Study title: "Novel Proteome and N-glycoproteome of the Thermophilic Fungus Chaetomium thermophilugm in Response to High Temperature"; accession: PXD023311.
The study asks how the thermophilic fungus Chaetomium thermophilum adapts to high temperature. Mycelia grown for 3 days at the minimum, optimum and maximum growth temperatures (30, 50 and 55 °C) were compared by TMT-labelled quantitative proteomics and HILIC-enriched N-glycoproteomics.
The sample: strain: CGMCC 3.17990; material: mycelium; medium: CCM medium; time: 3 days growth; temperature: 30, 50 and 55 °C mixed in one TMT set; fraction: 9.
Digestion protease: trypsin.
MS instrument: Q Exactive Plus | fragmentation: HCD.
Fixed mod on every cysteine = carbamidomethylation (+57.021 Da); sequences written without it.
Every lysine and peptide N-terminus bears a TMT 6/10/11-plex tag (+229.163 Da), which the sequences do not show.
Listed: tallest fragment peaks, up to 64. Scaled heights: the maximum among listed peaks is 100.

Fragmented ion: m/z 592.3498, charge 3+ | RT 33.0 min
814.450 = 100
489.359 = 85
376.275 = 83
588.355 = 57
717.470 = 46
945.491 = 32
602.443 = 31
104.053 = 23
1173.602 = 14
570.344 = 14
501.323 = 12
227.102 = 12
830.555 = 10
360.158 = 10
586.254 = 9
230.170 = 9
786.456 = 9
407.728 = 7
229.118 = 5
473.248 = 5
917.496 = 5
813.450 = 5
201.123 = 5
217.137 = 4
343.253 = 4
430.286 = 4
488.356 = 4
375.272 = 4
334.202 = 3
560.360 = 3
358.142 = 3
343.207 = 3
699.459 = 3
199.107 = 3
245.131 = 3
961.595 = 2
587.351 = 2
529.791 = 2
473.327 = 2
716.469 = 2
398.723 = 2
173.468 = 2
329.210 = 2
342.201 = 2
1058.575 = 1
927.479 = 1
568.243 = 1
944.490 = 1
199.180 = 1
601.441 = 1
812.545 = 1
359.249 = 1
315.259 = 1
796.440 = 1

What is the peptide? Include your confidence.
#1 LSASPEMLDLLK: 99%

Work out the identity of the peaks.
imm. M: 104.053
int PE-CO: 199.107
int LD-CO: 201.123
int ML-CO: 217.137
int PE: 227.102
int LD: 229.118
tag ion: 230.170
int ML: 245.131
a1: 315.259
int LDL: 342.201
b1: 343.253
int PEM: 358.142
y1-NH3: 359.249
int MLD: 360.158
y1: 376.275
b2: 430.286
a3: 473.327
y2: 489.359
b3: 501.323
a4: 560.360
b4-H2O: 570.344
int PEMLD: 586.254
b4: 588.355
y3: 602.443
y4-H2O: 699.459
y4: 717.470
a6: 786.456
b6-H2O: 796.440
y5-H2O: 812.545
b6: 814.450
y5: 830.555
a7: 917.496
b7-H2O: 927.479
b7: 945.491
y6: 961.595
b8: 1058.575
b9: 1173.602

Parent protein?
Phosphomannomutase (CTHT_0053830, G0SBJ8, Chaetomium thermophilum), residues 31 to 42.

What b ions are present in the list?
b1, b2, b3, b4, b6, b7, b8 and b9.

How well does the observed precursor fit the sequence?
The m/z calculates to 592.3511, so the error is -2.3 ppm.

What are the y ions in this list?
y1, y2, y3, y4, y5 and y6.